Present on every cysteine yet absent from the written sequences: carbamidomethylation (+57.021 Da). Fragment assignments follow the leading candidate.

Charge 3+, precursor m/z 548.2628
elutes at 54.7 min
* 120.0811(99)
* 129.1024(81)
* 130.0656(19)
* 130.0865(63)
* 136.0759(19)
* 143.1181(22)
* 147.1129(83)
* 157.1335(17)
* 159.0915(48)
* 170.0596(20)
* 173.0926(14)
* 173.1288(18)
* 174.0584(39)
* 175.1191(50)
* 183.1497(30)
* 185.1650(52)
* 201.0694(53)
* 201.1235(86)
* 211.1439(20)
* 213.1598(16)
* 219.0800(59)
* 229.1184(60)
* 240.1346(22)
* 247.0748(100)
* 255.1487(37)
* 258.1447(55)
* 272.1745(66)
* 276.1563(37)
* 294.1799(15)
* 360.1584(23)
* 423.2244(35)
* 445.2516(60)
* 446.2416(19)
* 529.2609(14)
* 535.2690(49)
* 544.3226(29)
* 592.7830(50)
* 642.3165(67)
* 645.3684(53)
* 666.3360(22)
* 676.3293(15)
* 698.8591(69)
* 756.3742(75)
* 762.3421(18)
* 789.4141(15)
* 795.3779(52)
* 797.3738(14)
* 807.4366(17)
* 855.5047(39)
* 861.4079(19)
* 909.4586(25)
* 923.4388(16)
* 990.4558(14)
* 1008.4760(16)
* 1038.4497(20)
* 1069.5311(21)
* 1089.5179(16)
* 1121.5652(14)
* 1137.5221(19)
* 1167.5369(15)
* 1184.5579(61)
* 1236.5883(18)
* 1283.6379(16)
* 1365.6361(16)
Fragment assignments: 147.1129 y(1) +K, 276.1563 y(2) +E, 423.2244 y(3) +F, 807.4366 y(6) +REV, 1069.5311 y(8) +FD, 535.2690 y(8)++, 1184.5579 y(9) +D, 592.7830 y(9)++, 1283.6379 y(10) +V, 642.3165 y(10)++, 698.8591 y(11)++ +L, 756.3742 y(12)++ +D, 247.0748 b(2) +MD, 360.1584 b(3) +L, 129.1024 y(1)-H2O, 130.0865 y(1)-NH3, 258.1447 y(2)-H2O, 1167.5369 y(9)-NH3, 219.0800 a(2), 185.1650 internal-LV-CO, 201.1235 internal-DL-CO, 213.1598 internal-LV, 229.1184 internal-DL, 120.0811 imm. F
Putative peptide: MDLVDFDREVFEK - high
Error: -2.6 ppm
Cleavages seen: 9 of 12
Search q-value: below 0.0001
Protein's organism: Frankia alni
Measured neutral mass: 1641.767 Da
Order taken from the database: F6-D7, R8-V10

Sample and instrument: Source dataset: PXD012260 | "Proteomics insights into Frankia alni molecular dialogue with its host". organism=Frankia alni ACN14a. Conditions of this sample: strain: ACN14a. Protease for the digest: trypsin. Instrument: Q Exactive.